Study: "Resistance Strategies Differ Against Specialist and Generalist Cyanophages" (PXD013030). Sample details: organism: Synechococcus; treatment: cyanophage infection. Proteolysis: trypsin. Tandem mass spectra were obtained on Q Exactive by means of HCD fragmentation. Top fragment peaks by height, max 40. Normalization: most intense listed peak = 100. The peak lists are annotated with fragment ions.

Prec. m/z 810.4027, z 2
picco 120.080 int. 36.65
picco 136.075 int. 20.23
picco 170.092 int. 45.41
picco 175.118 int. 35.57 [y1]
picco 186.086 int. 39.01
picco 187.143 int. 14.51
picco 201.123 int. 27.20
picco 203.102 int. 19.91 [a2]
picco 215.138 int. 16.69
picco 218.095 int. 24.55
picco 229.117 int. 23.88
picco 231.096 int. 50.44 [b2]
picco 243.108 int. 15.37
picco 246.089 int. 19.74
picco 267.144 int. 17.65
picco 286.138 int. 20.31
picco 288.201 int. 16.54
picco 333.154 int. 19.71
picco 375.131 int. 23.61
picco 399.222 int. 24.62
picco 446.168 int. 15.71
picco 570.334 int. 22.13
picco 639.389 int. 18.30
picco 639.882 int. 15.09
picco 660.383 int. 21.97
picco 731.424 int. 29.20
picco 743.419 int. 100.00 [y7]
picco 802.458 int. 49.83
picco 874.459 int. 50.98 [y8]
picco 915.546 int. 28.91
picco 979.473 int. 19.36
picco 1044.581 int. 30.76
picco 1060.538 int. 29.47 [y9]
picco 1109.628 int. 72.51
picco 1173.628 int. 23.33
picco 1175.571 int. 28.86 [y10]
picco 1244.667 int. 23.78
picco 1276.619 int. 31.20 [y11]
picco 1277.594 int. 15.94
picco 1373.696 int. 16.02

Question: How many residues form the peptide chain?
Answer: Peptide length = 14 residues.

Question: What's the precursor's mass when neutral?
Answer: The value is 1618.791 Da, the product of (m/z − 1.00728) and 2.

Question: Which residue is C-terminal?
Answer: Arginine, i.e. R.

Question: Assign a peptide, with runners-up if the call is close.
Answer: TELTDWMPLVMAGR
Reliability: 90%
Further peaks fit a co-eluting peptide: GIDLLPLTIDPLQGR, charge 2, m/z 810.97; its peaks: b3 286.138 | b4 399.222 | y5 570.334 | y10 1109.628